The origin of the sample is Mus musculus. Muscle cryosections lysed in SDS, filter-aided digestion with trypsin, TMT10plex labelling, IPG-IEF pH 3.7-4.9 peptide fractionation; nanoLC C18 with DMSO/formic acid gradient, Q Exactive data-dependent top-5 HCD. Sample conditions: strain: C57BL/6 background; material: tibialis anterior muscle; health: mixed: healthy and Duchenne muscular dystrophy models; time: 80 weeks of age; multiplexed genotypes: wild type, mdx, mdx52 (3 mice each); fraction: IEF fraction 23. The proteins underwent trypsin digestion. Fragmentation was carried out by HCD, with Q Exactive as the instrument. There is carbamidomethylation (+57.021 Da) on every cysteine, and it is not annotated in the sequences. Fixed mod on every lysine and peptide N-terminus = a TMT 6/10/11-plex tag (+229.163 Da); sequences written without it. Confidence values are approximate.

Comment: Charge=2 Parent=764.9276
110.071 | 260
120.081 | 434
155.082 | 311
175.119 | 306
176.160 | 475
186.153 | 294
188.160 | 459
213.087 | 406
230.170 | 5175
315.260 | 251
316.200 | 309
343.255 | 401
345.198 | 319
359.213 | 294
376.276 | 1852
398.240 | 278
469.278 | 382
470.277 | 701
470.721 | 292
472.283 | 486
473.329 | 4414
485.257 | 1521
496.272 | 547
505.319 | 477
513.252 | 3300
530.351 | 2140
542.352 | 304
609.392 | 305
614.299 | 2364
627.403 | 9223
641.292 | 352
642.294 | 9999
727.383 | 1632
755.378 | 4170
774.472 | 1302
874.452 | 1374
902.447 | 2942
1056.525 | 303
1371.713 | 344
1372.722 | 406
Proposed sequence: N(-17.03)GEEIFPGPK (70%); else something unlisted (30%)
Fragment assignments:
mz,ion
376.276,y1
473.329,y2
530.351,y3
627.403,y4
774.472,y5
513.252,b3
642.294,b4
755.378,b5
902.447,b6
1056.525,b8
609.392,y4-H2O
485.257,a3
614.299,a4
727.383,a5
874.452,a6
155.082,internal PG
120.081,immonium F
230.170,whole tag